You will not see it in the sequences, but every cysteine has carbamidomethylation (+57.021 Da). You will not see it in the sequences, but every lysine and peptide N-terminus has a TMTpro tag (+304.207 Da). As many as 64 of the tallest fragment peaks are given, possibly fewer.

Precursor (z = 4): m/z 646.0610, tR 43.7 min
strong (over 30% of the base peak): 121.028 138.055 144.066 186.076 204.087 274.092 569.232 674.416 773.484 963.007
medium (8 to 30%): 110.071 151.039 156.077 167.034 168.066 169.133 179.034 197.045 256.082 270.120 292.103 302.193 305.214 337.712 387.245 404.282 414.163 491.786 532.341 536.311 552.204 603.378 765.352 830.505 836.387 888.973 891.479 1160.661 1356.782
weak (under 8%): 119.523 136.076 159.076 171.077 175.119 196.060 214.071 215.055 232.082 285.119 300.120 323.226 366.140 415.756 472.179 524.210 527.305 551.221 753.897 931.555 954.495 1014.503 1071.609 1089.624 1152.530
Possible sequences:
1. VQAAVGTSAAPVPSDNH and O-linked sugar of composition HexNAc1Hex1NeuAc1 (+656.228 Da), position not fixed by the fragments, 0.90
Peak assignments: 156.077 is y1 | 270.120 is y2 | 472.179 is y4 | 569.232 is y5 | 285.119 is y5^2 | 765.352 is y7 | 836.387 is y8 | 1152.530 is y12 | 404.282 is b1 | 532.341 is b2 | 603.378 is b3 | 674.416 is b4 | 773.484 is b5 | 830.505 is b6 | 931.555 is b7 | 1089.624 is b9 | 1160.661 is b10 | 1356.782 is b12 | 551.221 is y5-18 | 552.204 is y5-17 | 1071.609 is b9-18 | 138.055 is ox HexNAc fragment | 144.066 is ox HexNAc fragment | 168.066 is ox HexNAc-2H2O | 186.076 is ox HexNAc-H2O | 204.087 is ox HexNAc | 274.092 is ox NeuAc-H2O | 292.103 is ox NeuAc | 366.140 is ox HexHexNAc | 963.007 is Y0^2 | 159.076 is internal GT | 300.120 is internal PSD | 414.163 is internal PSDN | 110.071 is imm. H | 305.214 is cleaved tag

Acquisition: Material from Homo sapiens was analysed. Recorded for this sample: material: aortic valve leaflet; extract: guanidine HCl extract, glycopeptide enriched (HILIC-Z); multiplexed groups: control valve, noncalcified and calcified regions of diseased valve, pooled reference. Digestion: trypsin. Note that the data were acquired on Orbitrap Ascend with HCD fragmentation.